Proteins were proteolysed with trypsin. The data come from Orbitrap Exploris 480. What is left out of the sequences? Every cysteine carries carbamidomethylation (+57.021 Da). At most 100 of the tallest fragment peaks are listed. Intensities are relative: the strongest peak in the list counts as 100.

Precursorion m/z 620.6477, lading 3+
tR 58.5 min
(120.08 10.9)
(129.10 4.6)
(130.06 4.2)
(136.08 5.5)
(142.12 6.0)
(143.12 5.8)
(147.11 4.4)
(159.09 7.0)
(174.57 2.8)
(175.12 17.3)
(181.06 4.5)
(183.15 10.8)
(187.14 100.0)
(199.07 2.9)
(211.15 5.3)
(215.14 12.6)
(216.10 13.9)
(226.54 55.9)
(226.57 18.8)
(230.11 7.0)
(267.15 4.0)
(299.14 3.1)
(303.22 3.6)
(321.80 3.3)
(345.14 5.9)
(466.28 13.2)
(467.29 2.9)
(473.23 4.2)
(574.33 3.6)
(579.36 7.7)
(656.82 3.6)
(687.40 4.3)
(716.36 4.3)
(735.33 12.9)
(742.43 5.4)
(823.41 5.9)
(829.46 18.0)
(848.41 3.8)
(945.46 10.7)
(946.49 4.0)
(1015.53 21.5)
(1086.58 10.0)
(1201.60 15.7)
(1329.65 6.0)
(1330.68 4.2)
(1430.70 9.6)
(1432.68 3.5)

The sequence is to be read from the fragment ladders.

For the precursor at m/z 620.6477 in charge state 3+, the neutral mass is 1858.921 Da.

y series (read from the C-terminus; start 19.018, water plus a proton):
y1 175.12: +156.10 = R
y2 303.22: +128.10 = K
y3 466.28: +163.06 = Y
y4 579.36: +113.08 = L/I
y5 742.43: +163.07 = Y
y6 829.46: +87.03 = S
y7 1015.53: +186.07 = W
y8 1086.58: +71.05 = A
y9 1201.60: +115.02 = D
y10 1329.65: +128.05 = Q
y11 1430.70: +101.05 = T
What remains between the final y ion and the whole peptide (MH+)? 429.23 = a stretch that the mass alone does not identify

Putting the steps together: <429.23>TQDAWSYLYKR. This is not a full sequence. L is written for L/I.

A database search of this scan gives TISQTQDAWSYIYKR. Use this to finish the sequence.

The gap of 429.23 is TISQ, calculated 429.222.
Peptide mass: 1858.921 Da (calculated).

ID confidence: 99%
Marked peaks:
- 175.12: y1
- 303.22: y2
- 466.28: y3
- 579.36: y4
- 742.43: y5
- 829.46: y6
- 1015.53: y7
- 1086.58: y8
- 1201.60: y9
- 1329.65: y10
- 1430.70: y11
- 823.41: y13++
- 215.14: b2
- 656.82: y10-NH3++
- 187.14: a2
- 216.10: int(SQ)
- 230.11: int(QT)
- 345.14: int(TQD)
- 136.08: Y immonium
- 159.09: W immonium